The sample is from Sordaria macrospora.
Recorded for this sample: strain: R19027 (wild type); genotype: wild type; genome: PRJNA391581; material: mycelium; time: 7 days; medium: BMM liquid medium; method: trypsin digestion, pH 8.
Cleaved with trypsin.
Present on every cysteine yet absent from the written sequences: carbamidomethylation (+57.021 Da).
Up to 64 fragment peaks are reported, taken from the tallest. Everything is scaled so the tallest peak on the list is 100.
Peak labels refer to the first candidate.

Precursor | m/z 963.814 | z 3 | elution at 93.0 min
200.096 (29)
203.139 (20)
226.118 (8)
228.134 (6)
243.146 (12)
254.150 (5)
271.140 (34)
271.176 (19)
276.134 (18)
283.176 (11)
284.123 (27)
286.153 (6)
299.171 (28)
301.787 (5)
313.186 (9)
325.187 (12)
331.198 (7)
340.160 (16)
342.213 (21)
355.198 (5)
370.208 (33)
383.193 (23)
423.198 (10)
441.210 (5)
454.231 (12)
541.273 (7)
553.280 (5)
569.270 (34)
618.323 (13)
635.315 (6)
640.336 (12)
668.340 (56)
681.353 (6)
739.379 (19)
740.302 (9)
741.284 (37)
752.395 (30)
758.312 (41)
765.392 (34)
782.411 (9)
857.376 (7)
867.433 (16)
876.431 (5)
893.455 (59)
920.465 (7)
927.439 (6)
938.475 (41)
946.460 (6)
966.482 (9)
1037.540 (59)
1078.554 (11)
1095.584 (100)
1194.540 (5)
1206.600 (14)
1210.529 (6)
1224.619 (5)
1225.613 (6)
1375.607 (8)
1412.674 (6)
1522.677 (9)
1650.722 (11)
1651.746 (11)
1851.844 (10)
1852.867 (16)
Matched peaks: 203.139 (y2 +AL); 331.198 (y3 +Q); 1095.584 (y10); 1224.619 (y11 +E); 1412.674 (y13 +GM); 299.171 (b4); 370.208 (b5 +A); 752.395 (b9); 938.475 (b10 +W); 1037.540 (b11 +V); 313.186 (y3-H2O); 1078.554 (y10-NH3); 635.315 (b8-H2O); 920.465 (b10-H2O); 271.176 (a4); 342.213 (a5); 226.118 (int PAG); 228.134 (int GAV); 283.176 (int PGK); 284.123 (int PAD); 325.187 (int VPAG); 340.160 (int PAGN); 383.193 (int PADV); 441.210 (int PAGNT); 569.270 (int PADVW); 618.323 (int PGKTSF); 668.340 (int PADVWV); 1225.613 (y11 isotope)
Interpretation: AGAVAPADVWVPAGNTGMEPGKTSFFQAL, probability 0.90
PTMs: none
Theoretical neutral mass: 2888.4167 Da
Intensity explained: 55%
Organism: Sordaria macrospora
Specificity: one end was not made by the enzyme